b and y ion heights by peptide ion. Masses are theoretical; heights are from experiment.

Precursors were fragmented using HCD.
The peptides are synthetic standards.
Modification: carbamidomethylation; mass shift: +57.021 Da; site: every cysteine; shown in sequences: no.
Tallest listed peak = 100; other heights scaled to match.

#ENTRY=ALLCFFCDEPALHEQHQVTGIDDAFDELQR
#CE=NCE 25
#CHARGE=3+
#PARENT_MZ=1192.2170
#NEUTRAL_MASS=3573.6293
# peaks
ion at 175.119, 17.6 (y1)
ion at 185.128, 62.1 (b2)
ion at 303.178, 5.1 (y2)
ion at 416.262, 12.5 (y3)
ion at 458.243, 26.8 (b4)
ion at 545.304, 48.5 (y4)
ion at 605.312, 37.2 (b5)
ion at 660.331, 15.5 (y5)
ion at 752.380, 31.4 (b6)
ion at 807.400, 14.1 (y6)
ion at 872.418, 18.8 (y15(2+))
ion at 878.437, 38.3 (y7)
ion at 912.411, 10.0 (b7)
ion at 916.411, 4.8 (b15(2+))
ion at 936.448, 13.7 (y16(2+))
ion at 984.940, 28.0 (b16(2+))
ion at 993.464, 42.1 (y8)
ion at 1000.969, 14.3 (y17(2+))
ion at 1027.438, 35.1 (b8)
ion at 1048.969, 29.3 (b17(2+))
ion at 1069.499, 47.7 (y18(2+))
ion at 1098.504, 62.9 (b18(2+))
ion at 1108.491, 43.8 (y9)
ion at 1126.041, 12.4 (y19(2+))
ion at 1149.028, 21.0 (b19(2+))
ion at 1156.480, 26.7 (b9)
ion at 1161.559, 11.6 (y20(2+))
ion at 1177.538, 11.2 (b20(2+))
ion at 1210.085, 100.0 (y21(2+))
ion at 1221.575, 10.8 (y10)
ion at 1234.080, 24.3 (b21(2+))
ion at 1274.607, 32.0 (y22(2+))
ion at 1278.596, 40.3 (y11)
ion at 1291.594, 15.5 (b22(2+))
ion at 1324.570, 8.9 (b11)
ion at 1332.120, 35.4 (y23(2+))
ion at 1349.107, 9.2 (b23(2+))
ion at 1379.644, 56.7 (y12)
ion at 1412.136, 56.8 (y24(2+))
ion at 1437.654, 5.6 (b12)
ion at 1478.712, 19.5 (y13)
ion at 1485.670, 67.0 (y25(2+))
ion at 1515.673, 6.3 (b26(2+))
ion at 1559.204, 36.3 (y26(2+))
ion at 1574.713, 6.1 (b13)
ion at 1606.771, 10.3 (y14)
ion at 1639.219, 20.4 (y27(2+))

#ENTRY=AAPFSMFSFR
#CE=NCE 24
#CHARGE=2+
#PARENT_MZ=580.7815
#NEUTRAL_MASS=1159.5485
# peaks
ion at 143.081, 2.9 (b2)
ion at 175.119, 1.2 (y1)
ion at 240.134, 1.6 (b3)
ion at 409.219, 1.4 (y3)
ion at 509.744, 100.0 (y8(2+))
ion at 545.263, 2.2 (y9(2+))
ion at 556.288, 4.3 (y4)
ion at 687.328, 3.7 (y5)
ion at 774.360, 14.1 (y6)
ion at 921.429, 7.6 (y7)
ion at 1018.482, 7.8 (y8)

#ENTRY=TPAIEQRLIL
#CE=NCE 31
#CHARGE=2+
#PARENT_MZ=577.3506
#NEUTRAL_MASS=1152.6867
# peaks
ion at 132.102, 6.9 (y1)
ion at 199.108, 37.9 (b2)
ion at 245.186, 6.2 (y2)
ion at 270.145, 54.0 (b3)
ion at 383.229, 9.8 (b4)
ion at 398.719, 23.5 (b7(2+))
ion at 442.782, 1.1 (y7(2+))
ion at 455.261, 27.0 (b8(2+))
ion at 511.803, 11.8 (b9(2+))
ion at 514.371, 8.0 (y4)
ion at 526.827, 57.1 (y9(2+))
ion at 642.430, 36.6 (y5)
ion at 771.472, 99.0 (y6)
ion at 796.431, 8.3 (b7)
ion at 884.556, 79.9 (y7)
ion at 909.515, 14.0 (b8)
ion at 955.594, 100.0 (y8)
ion at 1022.599, 3.0 (b9)
ion at 1052.646, 13.1 (y9)

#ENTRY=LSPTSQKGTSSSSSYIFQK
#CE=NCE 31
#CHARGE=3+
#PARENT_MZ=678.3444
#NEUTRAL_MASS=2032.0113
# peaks
ion at 138.089, 2.2 (y2(2+))
ion at 147.113, 35.9 (y1)
ion at 201.123, 55.8 (b2)
ion at 275.171, 23.8 (y2)
ion at 422.240, 56.7 (y3)
ion at 535.324, 32.4 (y4)
ion at 614.314, 15.7 (b6)
ion at 617.801, 7.1 (y11(2+))
ion at 646.312, 6.0 (y12(2+))
ion at 698.387, 24.5 (y5)
ion at 710.359, 19.0 (y13(2+))
ion at 774.389, 4.3 (y14(2+))
ion at 785.419, 31.0 (y6)
ion at 817.905, 68.3 (y15(2+))
ion at 868.429, 66.7 (y16(2+))
ion at 872.451, 35.6 (y7)
ion at 916.955, 100.0 (y17(2+))
ion at 959.483, 22.1 (y8)
ion at 960.471, 19.8 (y18(2+))
ion at 1046.515, 20.2 (y9)
ion at 1133.547, 12.9 (y10)
ion at 1234.595, 5.9 (y11)
ion at 1291.616, 21.5 (y12)
ion at 1419.711, 6.7 (y13)

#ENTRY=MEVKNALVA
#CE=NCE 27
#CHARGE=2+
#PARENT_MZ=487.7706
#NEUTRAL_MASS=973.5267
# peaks
ion at 189.123, 32.1 (y2)
ion at 261.090, 19.0 (b2)
ion at 337.171, 5.6 (b6(2+))
ion at 357.729, 6.7 (y7(2+))
ion at 360.159, 4.3 (b3)
ion at 393.713, 23.4 (b7(2+))
ion at 443.247, 5.6 (b8(2+))
ion at 615.382, 5.3 (y6)
ion at 673.334, 27.8 (b6)
ion at 714.451, 15.2 (y7)
ion at 786.418, 100.0 (b7)
ion at 843.493, 8.6 (y8)
ion at 885.486, 6.9 (b8)

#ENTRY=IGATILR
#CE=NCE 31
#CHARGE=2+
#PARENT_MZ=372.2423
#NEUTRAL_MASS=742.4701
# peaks
ion at 171.113, 16.8 (b2)
ion at 175.119, 13.0 (y1)
ion at 242.150, 1.7 (b3)
ion at 251.671, 0.2 (y4(2+))
ion at 288.203, 4.4 (y2)
ion at 343.198, 3.3 (b4)
ion at 401.287, 6.3 (y3)
ion at 456.282, 0.7 (b5)
ion at 502.335, 13.1 (y4)
ion at 573.372, 20.5 (y5)
ion at 630.393, 100.0 (y6)

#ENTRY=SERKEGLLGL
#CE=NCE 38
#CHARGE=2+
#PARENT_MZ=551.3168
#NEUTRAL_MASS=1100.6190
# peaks
ion at 132.102, 35.7 (y1)
ion at 189.123, 55.2 (y2)
ion at 217.082, 9.0 (b2)
ion at 302.207, 9.8 (y3)
ion at 315.664, 3.9 (b5(2+))
ion at 344.175, 7.0 (b6(2+))
ion at 373.183, 15.8 (b3)
ion at 400.717, 27.5 (b7(2+))
ion at 415.292, 1.6 (y4)
ion at 457.259, 13.5 (b8(2+))
ion at 485.769, 4.4 (b9(2+))
ion at 501.278, 16.6 (b4)
ion at 630.321, 22.5 (b5)
ion at 687.342, 44.0 (b6)
ion at 729.451, 1.3 (y7)
ion at 800.426, 100.0 (b7)
ion at 913.510, 22.0 (b8)
ion at 970.532, 15.6 (b9)

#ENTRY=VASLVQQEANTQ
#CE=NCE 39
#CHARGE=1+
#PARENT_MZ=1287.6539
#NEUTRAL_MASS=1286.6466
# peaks
ion at 147.076, 19.3 (y1)
ion at 171.113, 56.1 (b2)
ion at 248.124, 19.3 (y2)
ion at 258.145, 100.0 (b3)
ion at 362.167, 2.1 (y3)
ion at 371.229, 74.1 (b4)
ion at 470.297, 16.1 (b5)
ion at 598.356, 3.0 (b6)
ion at 726.414, 1.5 (b7)

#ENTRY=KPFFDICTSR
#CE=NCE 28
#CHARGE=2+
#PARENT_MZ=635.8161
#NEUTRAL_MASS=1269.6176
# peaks
ion at 175.119, 2.7 (y1)
ion at 226.155, 5.5 (b2)
ion at 373.223, 1.0 (b3)
ion at 520.292, 1.1 (b4)
ion at 523.229, 2.1 (y4)
ion at 571.769, 15.1 (y9(2+))
ion at 635.319, 13.5 (b5)
ion at 636.313, 100.0 (y5)
ion at 748.403, 0.9 (b6)
ion at 751.340, 4.4 (y6)
ion at 898.409, 8.7 (y7)
ion at 1045.477, 9.8 (y8)
ion at 1142.530, 14.8 (y9)

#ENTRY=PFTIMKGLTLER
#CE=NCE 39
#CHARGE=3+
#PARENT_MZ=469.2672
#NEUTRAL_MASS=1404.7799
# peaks
ion at 175.119, 64.0 (y1)
ion at 245.128, 23.5 (b2)
ion at 304.162, 9.3 (y2)
ion at 346.176, 24.3 (b3)
ion at 408.751, 12.2 (y7(2+))
ion at 417.246, 16.0 (y3)
ion at 474.271, 13.8 (y8(2+))
ion at 518.293, 40.1 (y4)
ion at 631.377, 15.2 (y5)
ion at 688.399, 100.0 (y6)
ion at 816.494, 39.6 (y7)
ion at 947.534, 39.8 (y8)
ion at 1060.618, 10.4 (y9)

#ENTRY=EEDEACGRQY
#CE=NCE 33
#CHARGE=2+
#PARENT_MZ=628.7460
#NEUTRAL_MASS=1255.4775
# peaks
ion at 182.081, 6.9 (y1)
ion at 259.092, 13.3 (b2)
ion at 310.140, 3.2 (y2)
ion at 342.150, 3.3 (y5(2+))
ion at 374.119, 6.2 (b3)
ion at 377.669, 2.6 (y6(2+))
ion at 466.241, 8.1 (y3)
ion at 499.703, 0.4 (y8(2+))
ion at 503.162, 2.6 (b4)
ion at 523.262, 74.3 (y4)
ion at 683.293, 100.0 (y5)
ion at 734.230, 0.4 (b6)
ion at 754.330, 85.9 (y6)
ion at 883.373, 25.4 (y7)
ion at 947.352, 4.9 (b8)
ion at 998.400, 52.9 (y8)
ion at 1075.411, 1.6 (b9)
ion at 1127.442, 2.5 (y9)

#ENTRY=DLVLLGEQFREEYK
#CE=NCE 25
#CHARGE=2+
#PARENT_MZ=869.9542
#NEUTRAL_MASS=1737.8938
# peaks
ion at 147.113, 13.1 (y1)
ion at 229.118, 39.1 (b2)
ion at 310.176, 48.0 (y2)
ion at 328.187, 90.0 (b3)
ion at 439.219, 4.8 (y3)
ion at 441.271, 56.9 (b4)
ion at 554.355, 14.5 (b5)
ion at 568.261, 5.9 (y4)
ion at 593.280, 6.2 (y9(2+))
ion at 611.376, 4.3 (b6)
ion at 649.822, 24.1 (y10(2+))
ion at 650.848, 1.9 (b11(2+))
ion at 706.364, 58.7 (y11(2+))
ion at 715.370, 5.3 (b12(2+))
ion at 724.362, 10.0 (y5)
ion at 740.419, 3.0 (b7)
ion at 755.899, 41.6 (y12(2+))
ion at 796.901, 3.3 (b13(2+))
ion at 812.441, 34.3 (y13(2+))
ion at 871.431, 14.8 (y6)
ion at 999.489, 17.6 (y7)
ion at 1015.546, 3.7 (b9)
ion at 1128.532, 12.3 (y8)
ion at 1171.647, 4.7 (b10)
ion at 1185.553, 100.0 (y9)
ion at 1298.638, 46.6 (y10)
ion at 1300.690, 8.3 (b11)
ion at 1411.722, 30.0 (y11)
ion at 1429.732, 40.8 (b12)
ion at 1510.790, 4.0 (y12)
ion at 1592.796, 16.2 (b13)